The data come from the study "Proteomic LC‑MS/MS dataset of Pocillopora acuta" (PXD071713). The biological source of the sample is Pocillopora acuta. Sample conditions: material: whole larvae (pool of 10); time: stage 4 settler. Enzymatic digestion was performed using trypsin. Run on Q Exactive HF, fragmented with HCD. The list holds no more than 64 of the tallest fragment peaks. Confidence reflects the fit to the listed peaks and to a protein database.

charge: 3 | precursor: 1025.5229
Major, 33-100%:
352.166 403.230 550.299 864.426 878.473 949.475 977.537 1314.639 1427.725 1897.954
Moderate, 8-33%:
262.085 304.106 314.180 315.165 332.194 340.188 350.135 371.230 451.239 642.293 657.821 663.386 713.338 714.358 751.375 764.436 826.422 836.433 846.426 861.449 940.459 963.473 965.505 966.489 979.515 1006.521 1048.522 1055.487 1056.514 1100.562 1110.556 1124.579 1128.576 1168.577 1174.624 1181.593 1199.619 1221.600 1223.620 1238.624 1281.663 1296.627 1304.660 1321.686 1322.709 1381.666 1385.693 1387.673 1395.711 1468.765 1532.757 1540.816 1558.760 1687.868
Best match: LSIGLNDYSTLPELYNLLDNLAHESGGR (secure)
Molecular formula: C135H212N36O46 | Calculated mass: 3073.5356 Da | Explained intensity: 23% | Cleavages seen: 14 of 27 | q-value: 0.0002 | Protein: VWFA domain-containing protein (PMEA_00011342, A0AAU9WSY0) | Location: 4282-4309 | Residues whose order the peaks leave open: L1-G4, L5-D7, Y8-S9, T10-L11, P12-E13, H23-R28
Identified fragments: 340.188 int. LPE; 371.230 b4; 642.293 y6; 713.338 y7; 826.422 y8; 836.433 y15++; 940.459 y9; 949.475 y17++; 963.473 b9; 1055.487 y10; 1168.577 y11; 1181.593 y21++; 1281.663 y12; 1385.693 b13-H2O; 1395.711 y13; 1558.760 y14; 1897.954 y17